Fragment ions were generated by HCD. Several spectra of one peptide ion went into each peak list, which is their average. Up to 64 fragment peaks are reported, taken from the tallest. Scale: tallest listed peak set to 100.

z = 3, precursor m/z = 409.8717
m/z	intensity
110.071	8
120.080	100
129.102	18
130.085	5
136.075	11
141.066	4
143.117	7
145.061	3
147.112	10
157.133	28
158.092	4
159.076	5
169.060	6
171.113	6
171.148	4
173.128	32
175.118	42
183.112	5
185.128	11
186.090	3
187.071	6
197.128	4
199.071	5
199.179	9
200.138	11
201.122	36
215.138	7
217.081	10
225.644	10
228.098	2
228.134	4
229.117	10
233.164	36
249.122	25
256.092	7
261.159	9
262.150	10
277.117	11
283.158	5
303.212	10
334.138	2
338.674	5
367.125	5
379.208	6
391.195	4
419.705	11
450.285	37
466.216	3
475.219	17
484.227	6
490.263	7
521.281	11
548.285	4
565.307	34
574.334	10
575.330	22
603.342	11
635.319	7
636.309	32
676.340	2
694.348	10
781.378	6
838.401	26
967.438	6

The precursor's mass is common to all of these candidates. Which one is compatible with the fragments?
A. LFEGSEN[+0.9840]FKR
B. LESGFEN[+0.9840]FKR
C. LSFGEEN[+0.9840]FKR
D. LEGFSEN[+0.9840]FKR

A fits best.

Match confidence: high, 99%
Peak labels: 175.118 y1, 303.212 y2, 450.285 y3, 225.644 y3²⁺, 565.307 y4, 283.158 y4²⁺, 694.348 y5, 781.378 y6, 391.195 y6²⁺, 838.401 y7, 419.705 y7²⁺, 967.438 y8, 484.227 y8²⁺, 261.159 b2, 158.092 y1-NH3, 548.285 y4-NH3, 676.340 y5-H2O, 338.674 y5-H2O²⁺, 475.219 y8-H2O²⁺, 233.164 a2, 145.061 GS internal, 159.076 EG-CO internal, 169.060 EG-H2O internal, 187.071 EG internal, 199.071 SE-H2O internal, 217.081 SE internal, 249.122 FE-CO internal, 277.117 FE internal, 334.138 FEG internal, 120.080 immonium F